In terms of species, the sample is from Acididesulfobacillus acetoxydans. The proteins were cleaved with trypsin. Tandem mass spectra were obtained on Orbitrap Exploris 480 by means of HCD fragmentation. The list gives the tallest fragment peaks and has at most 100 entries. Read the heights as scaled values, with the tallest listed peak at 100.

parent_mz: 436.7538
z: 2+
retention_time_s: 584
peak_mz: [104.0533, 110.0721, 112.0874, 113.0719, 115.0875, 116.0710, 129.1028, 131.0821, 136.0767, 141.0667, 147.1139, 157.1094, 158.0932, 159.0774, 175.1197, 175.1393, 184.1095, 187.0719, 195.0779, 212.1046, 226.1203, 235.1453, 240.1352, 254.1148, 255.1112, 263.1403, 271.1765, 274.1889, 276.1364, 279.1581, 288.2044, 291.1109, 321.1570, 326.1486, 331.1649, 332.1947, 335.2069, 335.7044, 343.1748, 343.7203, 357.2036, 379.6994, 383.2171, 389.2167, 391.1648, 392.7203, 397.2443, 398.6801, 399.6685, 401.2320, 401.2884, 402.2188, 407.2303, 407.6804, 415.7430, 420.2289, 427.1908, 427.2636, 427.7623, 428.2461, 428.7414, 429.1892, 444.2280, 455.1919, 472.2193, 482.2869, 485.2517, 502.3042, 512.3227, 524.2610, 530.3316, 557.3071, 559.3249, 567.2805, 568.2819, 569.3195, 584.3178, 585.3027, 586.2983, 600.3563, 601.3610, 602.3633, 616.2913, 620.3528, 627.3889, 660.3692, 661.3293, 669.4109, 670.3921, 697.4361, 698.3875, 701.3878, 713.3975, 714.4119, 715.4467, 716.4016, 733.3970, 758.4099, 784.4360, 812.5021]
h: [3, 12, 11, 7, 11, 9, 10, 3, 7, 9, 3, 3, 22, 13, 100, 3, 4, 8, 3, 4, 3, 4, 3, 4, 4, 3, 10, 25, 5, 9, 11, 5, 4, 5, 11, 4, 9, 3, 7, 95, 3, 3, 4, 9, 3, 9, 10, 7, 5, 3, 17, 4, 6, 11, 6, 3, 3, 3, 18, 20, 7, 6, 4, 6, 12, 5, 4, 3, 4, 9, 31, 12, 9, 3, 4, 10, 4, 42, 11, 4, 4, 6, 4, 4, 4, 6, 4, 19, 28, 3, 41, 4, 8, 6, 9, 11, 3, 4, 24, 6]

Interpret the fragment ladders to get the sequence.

Precursor m/z 436.7538, charge 2+, neutral mass 871.493 Da.

y ladder from the C-terminus, baseline water + proton = 19.018:
y1 175.1197: +156.1019 = R
y2 288.2044: +113.0847 = L/I
y3 401.2884: +113.0840 = L/I
y4 530.3316: +129.0432 = E
y ion 716.4016: +186.0700 = a gap (could be W, or A + D, or E + G, in either order)
Subtracting the last y ion from MH+: 156.10 = R

b ladder, read from the N-terminal end, beginning with a proton (1.007):
b ion 343.1748: +342.1675 = a gap (could be R + W, in either order)
b ion 472.2193: +129.0445 = E
b ion 585.3027: +113.0834 = L/I
b ion 698.3875: +113.0848 = L/I
Remaining mass between the last b ion and MH+ - H2O: 156.10 = R

Together the steps give R{186.0700}ELLR, with each open stretch written as its mass. Each L may be isoleucine.

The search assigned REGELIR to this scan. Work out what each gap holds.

186.0700 Da is EG, whose residues add up to 186.064.
Total: 871.488 Da calculated, 871.493 Da from the precursor.

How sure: 0.95
Peak labels:
112.0874: imm. R-NH3
157.1094: y1-H2O
158.0932: y1-NH3
175.1197: y1
271.1765: y2-NH3
288.2044: y2
326.1486: b3-NH3
343.1748: b3
401.2884: y3
428.2461: parent-NH3++
455.1919: b4-NH3
472.2193: b4
512.3227: y4-H2O
530.3316: y4
557.3071: a5
568.2819: b5-NH3
585.3027: b5
670.3921: a6
698.3875: b6
716.4016: y6